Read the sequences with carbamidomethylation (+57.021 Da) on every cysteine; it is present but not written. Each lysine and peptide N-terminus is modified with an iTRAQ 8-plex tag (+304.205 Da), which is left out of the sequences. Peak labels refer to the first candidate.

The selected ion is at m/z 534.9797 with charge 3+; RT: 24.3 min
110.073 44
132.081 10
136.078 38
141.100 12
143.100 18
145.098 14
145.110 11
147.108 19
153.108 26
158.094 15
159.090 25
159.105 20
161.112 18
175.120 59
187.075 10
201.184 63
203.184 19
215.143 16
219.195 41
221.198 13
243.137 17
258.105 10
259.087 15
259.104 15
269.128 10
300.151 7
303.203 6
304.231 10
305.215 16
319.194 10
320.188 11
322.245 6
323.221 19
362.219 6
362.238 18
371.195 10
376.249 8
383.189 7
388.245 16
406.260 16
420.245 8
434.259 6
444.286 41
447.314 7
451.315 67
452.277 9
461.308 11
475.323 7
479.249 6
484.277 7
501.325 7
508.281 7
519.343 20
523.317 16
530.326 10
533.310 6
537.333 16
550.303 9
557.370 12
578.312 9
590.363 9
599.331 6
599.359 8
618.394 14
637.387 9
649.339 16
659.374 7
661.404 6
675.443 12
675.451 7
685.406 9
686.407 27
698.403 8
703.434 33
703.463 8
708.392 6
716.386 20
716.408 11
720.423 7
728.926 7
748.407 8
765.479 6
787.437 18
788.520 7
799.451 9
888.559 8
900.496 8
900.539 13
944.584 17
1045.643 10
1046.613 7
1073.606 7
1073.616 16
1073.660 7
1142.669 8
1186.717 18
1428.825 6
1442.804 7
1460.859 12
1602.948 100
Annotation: 175.120 -> y1; 530.326 -> y4; 659.374 -> y5; 716.386 -> y6; 787.437 -> y7; 461.308 -> b1; 703.434 -> b3; 444.286 -> b5++; 944.584 -> b6; 1073.616 -> b7; 1186.717 -> b8; 1428.825 -> b10; 158.094 -> y1-NH3; 557.370 -> b2-NH3; 686.407 -> b3-NH3; 675.443 -> a3; 1602.948 -> precursor; 258.105 -> int(AGE)
Proposed sequence: RLELAGELLER, 0.99
Modifications: only the fixed ones | Precursor error: -14.6 ppm | Explained intensity: 28% | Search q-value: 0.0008 | Precursor neutral mass: 1601.917 Da | Order not shown by the fragments: L2-E3, L9-E10

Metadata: Source organism: Arachis hypogaea. Sample conditions: run type: fraction series; material: shell; extract: high-pH reversed-phase peptide fraction; itraq channels: mixed treatment conditions. Protein cleavage by trypsin. The data come from TripleTOF 5600.